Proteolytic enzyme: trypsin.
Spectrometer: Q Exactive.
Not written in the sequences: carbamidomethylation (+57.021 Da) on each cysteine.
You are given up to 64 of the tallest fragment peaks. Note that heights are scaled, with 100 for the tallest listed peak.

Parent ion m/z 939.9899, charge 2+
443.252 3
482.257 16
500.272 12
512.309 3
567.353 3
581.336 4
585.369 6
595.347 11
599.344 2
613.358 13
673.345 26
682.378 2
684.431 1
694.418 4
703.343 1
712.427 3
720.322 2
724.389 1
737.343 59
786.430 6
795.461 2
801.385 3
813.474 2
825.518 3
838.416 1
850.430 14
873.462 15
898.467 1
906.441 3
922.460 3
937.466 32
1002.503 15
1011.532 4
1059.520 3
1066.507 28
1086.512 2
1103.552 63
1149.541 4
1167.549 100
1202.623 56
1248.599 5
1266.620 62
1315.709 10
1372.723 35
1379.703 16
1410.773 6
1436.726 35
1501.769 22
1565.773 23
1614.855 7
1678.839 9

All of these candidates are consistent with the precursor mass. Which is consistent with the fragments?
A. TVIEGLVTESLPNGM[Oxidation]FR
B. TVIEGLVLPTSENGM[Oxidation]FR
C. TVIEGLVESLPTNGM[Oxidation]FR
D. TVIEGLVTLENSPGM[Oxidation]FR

A, peptide TVIEGLVTESLPNGM[Oxidation]FR.

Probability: 99%
Assigned peaks: 443.252 is b4 | 500.272 is b5 | 595.347 is b6-H2O | 613.358 is b6 | 673.345 is y6-CH4SO | 684.431 is a7 | 694.418 is b7-H2O | 712.427 is b7 | 720.322 is y6-NH3 | 737.343 is y6 | 786.430 is y7-CH4SO | 795.461 is b8-H2O | 813.474 is b8 | 850.430 is y7 | 873.462 is y8-CH4SO | 937.466 is y8 | 1002.503 is y9-CH4SO | 1011.532 is b10-H2O | 1066.507 is y9 | 1103.552 is y10-CH4SO | 1149.541 is y10-H2O | 1167.549 is y10 | 1202.623 is y11-CH4SO | 1248.599 is y11-H2O | 1266.620 is y11 | 1315.709 is y12-CH4SO | 1372.723 is y13-CH4SO | 1379.703 is y12 | 1436.726 is y13 | 1501.769 is y14-CH4SO | 1565.773 is y14 | 1614.855 is y15-CH4SO | 1678.839 is y15